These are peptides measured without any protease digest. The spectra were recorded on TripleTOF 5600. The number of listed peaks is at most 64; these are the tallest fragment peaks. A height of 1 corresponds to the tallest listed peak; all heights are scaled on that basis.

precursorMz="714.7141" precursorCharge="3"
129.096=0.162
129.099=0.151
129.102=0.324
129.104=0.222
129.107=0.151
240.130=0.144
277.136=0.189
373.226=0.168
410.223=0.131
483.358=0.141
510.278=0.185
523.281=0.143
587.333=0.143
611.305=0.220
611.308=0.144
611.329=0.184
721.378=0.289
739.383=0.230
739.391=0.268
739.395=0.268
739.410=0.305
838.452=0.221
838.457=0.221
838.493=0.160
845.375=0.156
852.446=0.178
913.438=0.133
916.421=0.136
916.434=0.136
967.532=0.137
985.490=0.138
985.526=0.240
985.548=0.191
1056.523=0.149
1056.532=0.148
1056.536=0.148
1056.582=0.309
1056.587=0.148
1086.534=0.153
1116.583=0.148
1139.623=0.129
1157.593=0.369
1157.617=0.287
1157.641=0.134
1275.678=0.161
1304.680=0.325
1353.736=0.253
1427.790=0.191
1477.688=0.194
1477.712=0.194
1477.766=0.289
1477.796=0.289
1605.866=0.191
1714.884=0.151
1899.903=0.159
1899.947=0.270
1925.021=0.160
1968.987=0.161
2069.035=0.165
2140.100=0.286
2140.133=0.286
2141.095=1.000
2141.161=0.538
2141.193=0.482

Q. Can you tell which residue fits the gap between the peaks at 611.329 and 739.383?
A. The two peaks differ by 128.054; this matches glutamine (Q), residue mass 128.059.

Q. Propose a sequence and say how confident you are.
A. IKADHVSTYAAFVQTHRPT
Probability: 0.98

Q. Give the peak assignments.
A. 373.226 y3, 510.278 y4, 523.281 internal-QTHR, 611.329 y5, 721.378 y6-H2O, 739.383 y6, 838.452 y7, 852.446 b8, 967.532 y8-H2O, 985.526 y8, 1056.536 y9, 1086.534 b10, 1139.623 b11-H2O, 1157.593 b11, 1304.680 b12, 1714.884 y15

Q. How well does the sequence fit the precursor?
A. The computed m/z is 714.7079; the error is therefore +8.7 ppm.

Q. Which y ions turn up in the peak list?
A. y3, y4, y5, y6, y7, y8, y9 and y15.

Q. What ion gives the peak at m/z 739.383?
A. The identity of the m/z 739.383 peak is y6: the last 6 residues (QTHRPT), charge 1+.